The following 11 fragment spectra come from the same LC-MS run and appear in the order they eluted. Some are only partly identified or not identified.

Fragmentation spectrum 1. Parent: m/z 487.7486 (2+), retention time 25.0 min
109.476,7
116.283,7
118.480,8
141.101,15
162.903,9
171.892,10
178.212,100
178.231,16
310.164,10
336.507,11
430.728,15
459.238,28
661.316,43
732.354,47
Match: K[GG]AEELDR
Estimated confidence: probable, 90%
Next best: n/a
Explained intensity: 28%
Bond coverage: 2 of 6
Protein: Secretory carrier-associated membrane protein 3 (SCAMP3, O14828)
Peak labels:
y6: 732.354
y5: 661.316

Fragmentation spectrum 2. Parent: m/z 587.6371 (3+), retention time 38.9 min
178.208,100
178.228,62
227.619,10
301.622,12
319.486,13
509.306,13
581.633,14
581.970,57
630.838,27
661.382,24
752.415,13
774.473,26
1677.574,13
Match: EENKGGEDKLK[GG]MIR
Estimated confidence: probable, 90%
Next best: n/a
Explained intensity: 42%
Bond coverage: 4 of 13
Protein: 14-3-3 protein epsilon (YWHAE, P62258)
Peak labels:
precursor-NH3+++: 581.970
y10++: 630.838
y5: 774.473
y4: 661.382
precursor-H2O+++: 581.633
y7++: 509.306

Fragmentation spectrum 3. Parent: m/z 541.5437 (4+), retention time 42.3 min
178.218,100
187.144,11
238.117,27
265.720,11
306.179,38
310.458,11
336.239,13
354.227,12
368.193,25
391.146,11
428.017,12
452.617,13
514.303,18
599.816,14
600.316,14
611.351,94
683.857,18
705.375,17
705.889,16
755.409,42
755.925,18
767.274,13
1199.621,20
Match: AK[GG]DQTKAQAAAPASVPAQAPK
Estimated confidence: outside chance, 30%
Next best: AKDQTK[GG]AQAAAPASVPAQAPK - outside chance, 25%
Same sequence; the site is what is uncertain.
Peak labels (top candidate):
y6: 611.351
y6++: 306.179
internal PAQA: 368.193
y5: 514.303
b13++: 683.857
b11++ iso1: 600.316
b11++: 599.816

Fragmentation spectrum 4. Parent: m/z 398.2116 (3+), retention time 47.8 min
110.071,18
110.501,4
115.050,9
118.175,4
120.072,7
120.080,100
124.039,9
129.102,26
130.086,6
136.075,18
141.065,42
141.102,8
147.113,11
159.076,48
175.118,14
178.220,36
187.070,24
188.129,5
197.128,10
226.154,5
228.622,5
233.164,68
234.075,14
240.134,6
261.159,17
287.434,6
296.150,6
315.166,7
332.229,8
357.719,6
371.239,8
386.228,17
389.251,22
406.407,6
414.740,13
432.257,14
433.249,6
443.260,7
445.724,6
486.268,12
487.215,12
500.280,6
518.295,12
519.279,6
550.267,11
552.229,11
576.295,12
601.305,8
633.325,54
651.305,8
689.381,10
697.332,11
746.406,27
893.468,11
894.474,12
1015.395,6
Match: GEIFLDEK[GG]K
Estimated confidence: secure, 99%
Next best: n/a
Explained intensity: 44%
Bond coverage: 7 of 8
Protein: Peroxiredoxin-like 2A (PRXL2A, Q9BRX8)
Peak labels:
imm(F): 120.080
y4: 633.325
a2: 159.076
y5: 746.406
y1-H2O: 129.102
b2: 187.070
y2: 389.251
internal DEK[GG]: 487.215
y6 iso1: 894.474
y3: 518.295
y6: 893.468
y1: 147.113
y2-H2O: 371.239
y3-H2O: 500.280
y1-NH3: 130.086

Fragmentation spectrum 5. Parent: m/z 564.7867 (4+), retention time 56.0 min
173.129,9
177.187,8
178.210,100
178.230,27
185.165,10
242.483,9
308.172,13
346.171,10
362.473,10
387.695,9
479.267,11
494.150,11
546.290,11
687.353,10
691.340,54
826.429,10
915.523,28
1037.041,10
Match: IGHPAPNFK[GG]ATAVM[Oxidation]PDGQFK
Estimated confidence: uncertain, 60%
Next best: n/a
Peak labels:
y6: 691.340
b3: 308.172
y4: 479.267
b7: 687.353
y6++: 346.171

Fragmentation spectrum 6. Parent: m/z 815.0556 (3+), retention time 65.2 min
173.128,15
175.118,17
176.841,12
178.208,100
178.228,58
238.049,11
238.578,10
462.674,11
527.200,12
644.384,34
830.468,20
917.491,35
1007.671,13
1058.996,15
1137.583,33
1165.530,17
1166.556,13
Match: ISQDVDKEDEFGYSWK[GG]NIR
Estimated confidence: probable, 90%
Next best: n/a
Explained intensity: 40%
Bond coverage: 6 of 18
Protein: Multiple PDZ domain protein (MPDZ, O75970)
Peak labels:
y6: 917.491
y4: 644.384
y8: 1137.583
y5: 830.468
y1: 175.118
y18++: 1165.530
a2: 173.128

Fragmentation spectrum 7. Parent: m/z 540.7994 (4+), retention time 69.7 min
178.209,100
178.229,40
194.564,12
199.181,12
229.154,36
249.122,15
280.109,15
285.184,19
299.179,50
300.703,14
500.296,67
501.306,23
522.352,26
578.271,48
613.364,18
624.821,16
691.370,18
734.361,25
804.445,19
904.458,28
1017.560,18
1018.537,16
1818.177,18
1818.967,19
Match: FRPVPLGQTFLGIK[GG]C[Carbamidomethyl]ANK
Estimated confidence: favoured, 75%
Next best: FRPVPLGQTFLGIKC[Carbamidomethyl]ANK[GG] - outside chance, 10%
Same sequence; the site is what is uncertain.
Protein: Activating signal cointegrator 1 complex subunit 3 (ASCC3, Q8N3C0)
Peak labels (top candidate):
b4: 500.296
b5++: 299.179
y7: 904.458
y5: 734.361
y8: 1017.560
y10-NH3++: 624.821

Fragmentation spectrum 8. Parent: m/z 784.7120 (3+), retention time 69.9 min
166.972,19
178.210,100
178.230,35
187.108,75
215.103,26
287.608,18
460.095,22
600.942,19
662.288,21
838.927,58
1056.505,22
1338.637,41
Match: DVEGSTSPQIGDK[GG]VEFSISDK
Estimated confidence: outside chance, 30%
Next best: DVEGSTSPQIGDKVEFSISDK[GG] - outside chance, 25%
Same sequence; the site is what is uncertain.
Peak labels (top candidate):
a2: 187.108
y14++: 838.927
y11: 1338.637
b2: 215.103

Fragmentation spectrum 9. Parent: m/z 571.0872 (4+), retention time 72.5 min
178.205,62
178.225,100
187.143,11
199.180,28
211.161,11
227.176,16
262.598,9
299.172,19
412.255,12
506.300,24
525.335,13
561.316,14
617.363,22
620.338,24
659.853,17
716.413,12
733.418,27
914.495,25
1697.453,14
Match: VAQILK[GG]EPKVAASVLNPYVK
Estimated confidence: uncertain, 55%
Next best: VAQILKEPK[GG]VAASVLNPYVK - outside chance, 35%
Same sequence; the site is what is uncertain.
Protein: ATP synthase peripheral stalk subunit OSCP, mitochondrial (ATP5PO, P48047)
Peak labels (top candidate):
y6: 733.418
y4: 506.300
y5: 620.338
b3: 299.172
b5: 525.335
b4: 412.255
b13-H2O++: 716.413

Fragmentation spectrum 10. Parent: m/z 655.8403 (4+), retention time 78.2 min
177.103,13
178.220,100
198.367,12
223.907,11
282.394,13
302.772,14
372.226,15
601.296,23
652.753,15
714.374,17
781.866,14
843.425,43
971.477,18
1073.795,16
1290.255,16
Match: DK[GG]NSVNFKNIYVLQELDNPGAK
Estimated confidence: outside chance, 30%
Next best: DKNSVNFK[GG]NIYVLQELDNPGAK - outside chance, 30%
Same sequence; the site is what is uncertain.
Peak labels (top candidate):
y8: 843.425
y6: 601.296
y9: 971.477
y7: 714.374
y4: 372.226

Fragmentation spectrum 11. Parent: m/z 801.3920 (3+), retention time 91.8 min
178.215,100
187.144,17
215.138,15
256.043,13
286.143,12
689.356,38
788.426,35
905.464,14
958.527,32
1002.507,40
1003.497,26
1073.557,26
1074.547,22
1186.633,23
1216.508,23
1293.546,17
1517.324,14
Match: GK[GG]WNPDC[Carbamidomethyl]LMIDGLVSQLGER
Estimated confidence: probable, 90%
Next best: n/a
Explained intensity: 38%
Bond coverage: 5 of 19
Protein: Protein ELYS (AHCTF1, Q8WYP5)
Peak labels:
y6: 689.356
y7: 788.426
y9: 958.527
y10: 1073.557
y11: 1186.633
b9: 1216.508

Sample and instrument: Species of origin: Homo sapiens. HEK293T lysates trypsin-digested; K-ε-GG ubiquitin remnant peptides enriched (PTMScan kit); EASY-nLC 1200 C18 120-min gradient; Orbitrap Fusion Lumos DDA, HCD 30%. The sample: strain: HEK293T; material: cells; genotype: mysterin ATPase mutant (K2426A/K2775A) overexpression; extract: K-ε-GG ubiquitin remnant peptide enrichment. Proteolysis: trypsin. Which instrument and fragmentation? Orbitrap Fusion Lumos and HCD.